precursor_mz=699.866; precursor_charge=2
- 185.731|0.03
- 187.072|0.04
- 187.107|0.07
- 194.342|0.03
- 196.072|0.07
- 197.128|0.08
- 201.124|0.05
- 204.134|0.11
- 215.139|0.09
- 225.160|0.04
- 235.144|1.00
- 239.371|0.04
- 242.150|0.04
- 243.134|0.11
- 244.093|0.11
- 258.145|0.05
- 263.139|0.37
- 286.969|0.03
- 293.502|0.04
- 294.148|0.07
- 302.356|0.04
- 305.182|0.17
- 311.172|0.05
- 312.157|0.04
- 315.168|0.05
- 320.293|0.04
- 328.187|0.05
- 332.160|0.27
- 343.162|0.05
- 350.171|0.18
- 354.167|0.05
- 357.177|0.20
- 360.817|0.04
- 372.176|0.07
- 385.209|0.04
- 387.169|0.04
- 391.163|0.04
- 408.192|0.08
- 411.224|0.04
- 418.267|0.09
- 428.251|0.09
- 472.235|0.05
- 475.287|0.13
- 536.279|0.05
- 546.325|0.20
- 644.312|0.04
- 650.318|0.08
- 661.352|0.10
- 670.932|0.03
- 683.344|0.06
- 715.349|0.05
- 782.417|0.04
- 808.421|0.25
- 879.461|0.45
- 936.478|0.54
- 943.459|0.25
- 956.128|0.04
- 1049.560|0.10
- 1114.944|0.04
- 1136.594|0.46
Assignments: a2 at 235.144 | y10 at 936.478 | y12 at 1136.594 | y9 at 879.461 | b2 at 263.139 | b3-H2O at 332.160 | y8 at 808.421 | y6 at 546.325 | b3 at 350.171 | y3 at 305.182 | y5 at 475.287 | y2 at 204.134 | internal DAG at 244.093 | y11 at 1049.560 | y7 at 661.352 | y4 at 418.267 | internal LT at 215.139 | internal LT-H2O at 197.128 | y2-NH3 at 187.107 | internal SL at 201.124 | internal SLG at 258.145 | internal DA at 187.072 | internal GAFD at 391.163
Suggested sequence: YVSLGAFDAGLTGK
ID confidence: near certain, 99%
Calculated monoisotopic mass: 1397.7191 Da
Explained intensity: 69%
Backbone bonds with an ion: 11 of 13
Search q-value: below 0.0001
Protein's organism: Chlorobaculum tepidum
Stretches of unproven order: Y1-V2, G13-K14
Another precursor seems to contribute: LGADVPYFLEM(+15.99)K (2+), giving b3 at 242.150 | y2 at 294.148 | b4 at 357.177 | y5 at 683.344 | y7 at 943.459

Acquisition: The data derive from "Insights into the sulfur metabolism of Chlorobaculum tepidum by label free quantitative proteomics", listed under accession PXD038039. Sampled organism(s): Chlorobaculum tepidum TLS. Conditions of this sample: material: whole cell lysate; time: 40 hours post incubation. Cleavage enzyme: trypsin. The data were collected using HCD fragmentation.